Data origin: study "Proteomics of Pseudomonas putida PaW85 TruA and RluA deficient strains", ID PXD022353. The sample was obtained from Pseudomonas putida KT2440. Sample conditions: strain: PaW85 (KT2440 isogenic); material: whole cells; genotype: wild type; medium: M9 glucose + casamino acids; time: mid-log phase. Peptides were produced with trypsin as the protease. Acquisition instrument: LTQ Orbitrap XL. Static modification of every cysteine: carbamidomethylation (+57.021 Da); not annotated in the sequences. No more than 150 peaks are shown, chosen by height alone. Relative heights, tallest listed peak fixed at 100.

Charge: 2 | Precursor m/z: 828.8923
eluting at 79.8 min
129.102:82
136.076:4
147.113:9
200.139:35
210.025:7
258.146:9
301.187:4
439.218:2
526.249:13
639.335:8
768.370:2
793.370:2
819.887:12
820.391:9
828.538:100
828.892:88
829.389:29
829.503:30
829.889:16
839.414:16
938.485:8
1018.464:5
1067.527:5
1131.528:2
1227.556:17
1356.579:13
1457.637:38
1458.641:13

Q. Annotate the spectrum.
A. 147.11 y1 +K, 439.22 y3 +YE, 526.25 y4 +S, 639.34 y5 +I, 768.37 y6 +E, 839.41 y7 +A, 938.49 y8 +V, 1067.53 y9 +E, 1227.56 y10 +C, 1356.58 y11 +E, 1457.64 y12 +T, 793.37 y13^2 +K, 200.14 b2 +AK, 301.19 b3 +T, 1018.46 b9, 1131.53 b10 +I, 129.10 y1-18, 258.15 y2-18, 819.89 precursor-18^2, 828.89 precursor^2, 136.08 immonium Y, 820.39 precursor-18^2 13C, 829.39 precursor^2 13C, 829.89 precursor^2 13C2, 1458.64 y12 13C

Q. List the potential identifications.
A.
- AKTECEVAEISYEK: confident

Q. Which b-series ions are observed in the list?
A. b2, b3, b9 and b10.